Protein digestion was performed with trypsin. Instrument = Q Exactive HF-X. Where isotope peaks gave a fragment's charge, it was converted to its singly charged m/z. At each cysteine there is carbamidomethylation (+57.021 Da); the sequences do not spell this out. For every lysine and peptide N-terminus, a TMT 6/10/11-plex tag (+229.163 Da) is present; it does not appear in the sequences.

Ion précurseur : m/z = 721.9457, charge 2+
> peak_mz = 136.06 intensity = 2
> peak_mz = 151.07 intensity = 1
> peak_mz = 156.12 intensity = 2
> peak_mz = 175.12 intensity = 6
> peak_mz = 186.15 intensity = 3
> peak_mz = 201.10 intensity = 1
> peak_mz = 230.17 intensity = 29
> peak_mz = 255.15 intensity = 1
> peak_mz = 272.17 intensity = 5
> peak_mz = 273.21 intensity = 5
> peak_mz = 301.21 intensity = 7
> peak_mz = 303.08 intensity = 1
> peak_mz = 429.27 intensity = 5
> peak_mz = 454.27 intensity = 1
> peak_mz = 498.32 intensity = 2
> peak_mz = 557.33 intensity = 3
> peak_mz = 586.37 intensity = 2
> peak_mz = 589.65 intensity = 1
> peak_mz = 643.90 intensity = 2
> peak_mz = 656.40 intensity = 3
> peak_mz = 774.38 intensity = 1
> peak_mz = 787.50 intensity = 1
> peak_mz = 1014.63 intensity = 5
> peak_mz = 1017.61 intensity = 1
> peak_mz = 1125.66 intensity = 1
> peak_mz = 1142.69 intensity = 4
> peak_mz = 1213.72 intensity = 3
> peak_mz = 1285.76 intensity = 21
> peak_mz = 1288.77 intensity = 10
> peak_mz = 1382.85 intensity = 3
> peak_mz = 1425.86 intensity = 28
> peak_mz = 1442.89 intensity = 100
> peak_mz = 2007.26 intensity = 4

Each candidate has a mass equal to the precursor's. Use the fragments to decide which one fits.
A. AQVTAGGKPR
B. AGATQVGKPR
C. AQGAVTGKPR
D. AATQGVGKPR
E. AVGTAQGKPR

Pick C, AQGAVTGKPR. Count the b and y ions that match: 7 for A, 7 for B, 10 for C, 5 for D and 5 for E.

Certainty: 99%
What each peak is: {"y1": 175.12, "intact tag": 230.17, "y2-NH3": 255.15, "y2": 272.17, "a1": 273.21, "b1": 301.21, "b2": 429.27, "b4": 557.33, "b8++": 586.37, "b5": 656.40, "y5": 787.50, "y8": 1014.63, "y9-NH3": 1125.66, "y9": 1142.69, "precursor": 1442.89}